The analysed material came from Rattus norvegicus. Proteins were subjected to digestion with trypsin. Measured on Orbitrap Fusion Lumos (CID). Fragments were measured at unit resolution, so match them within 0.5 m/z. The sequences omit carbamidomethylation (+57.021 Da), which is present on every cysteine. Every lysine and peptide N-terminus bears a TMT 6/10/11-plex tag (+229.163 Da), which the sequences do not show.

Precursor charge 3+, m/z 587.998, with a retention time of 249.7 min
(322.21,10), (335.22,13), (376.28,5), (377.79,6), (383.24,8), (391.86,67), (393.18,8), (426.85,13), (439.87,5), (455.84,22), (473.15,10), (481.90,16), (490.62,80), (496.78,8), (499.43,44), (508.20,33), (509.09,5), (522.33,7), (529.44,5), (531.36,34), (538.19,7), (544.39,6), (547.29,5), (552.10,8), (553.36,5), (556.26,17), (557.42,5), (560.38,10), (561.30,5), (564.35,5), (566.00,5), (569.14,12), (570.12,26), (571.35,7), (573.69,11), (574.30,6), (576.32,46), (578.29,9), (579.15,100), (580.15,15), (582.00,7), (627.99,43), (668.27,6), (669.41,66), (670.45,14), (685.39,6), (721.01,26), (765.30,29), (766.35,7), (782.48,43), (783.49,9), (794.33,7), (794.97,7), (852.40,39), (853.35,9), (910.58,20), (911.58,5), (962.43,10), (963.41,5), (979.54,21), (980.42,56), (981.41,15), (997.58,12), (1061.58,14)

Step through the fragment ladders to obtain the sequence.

Taking the precursor at m/z 587.998 with its charge of 3+, we get a neutral mass of 1760.972 Da.

y ladder, starting at 19.018 for water plus a proton, read from the C-terminus:
y2 322.21: +303.19 = maybe F + R, or M(+15.99) + R; order not shown
y3 393.18: +70.97 = A
y4 508.20: +115.02 = D
y5 579.15: +70.95 = A
y6 765.30: +186.15 = W
y7 852.40: +87.10 = S
y8 980.42: +128.02 = Q
Delta (MH+ - last y): 781.56 = an unassigned stretch

b series, read from the N-terminus, starting from a proton (1.007):
b? 556.26: +555.25 = perhaps Y + Y, after taking off the terminal +229.16
b? 669.41: +113.15 = L/I
b? 782.48: +113.07 = L/I
b? 910.58: +128.10 = Q
b? 997.58: +87.00 = S

The steps fix <555.25>LLQSWADA<303.19>, where a mass stands for residues that they leave open. Leu and Ile weigh the same, so both are written L.

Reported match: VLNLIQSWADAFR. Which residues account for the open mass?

The gap of 555.25 is (tmt)-VLN, calculated 555.358.
The gap of 303.19 is FR, calculated 303.170.
The whole peptide comes to 1760.978 Da, against 1760.972 measured.

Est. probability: 99%
Identified fragments:
322.21,y2
335.22,b4^2
383.24,y6^2
391.86,b5^2
393.18,y3
426.85,y7^2
455.84,b6^2
481.90,y8-18^2
490.62,y8^2
499.43,b7^2
508.20,y4
509.09,y4+i
547.29,y9^2
556.26,b3
557.42,b3+i
579.15,y5
580.15,y5+i
627.99,b9^2
669.41,b4
670.45,b4+i
685.39,b10^2
721.01,b11^2
765.30,y6
766.35,y6+i
782.48,b5
783.49,b5+i
794.33,b12^2
852.40,y7
853.35,y7+i
910.58,b6
911.58,b6+i
962.43,y8-18
979.54,b7-18
980.42,y8
981.41,y8+i
997.58,b7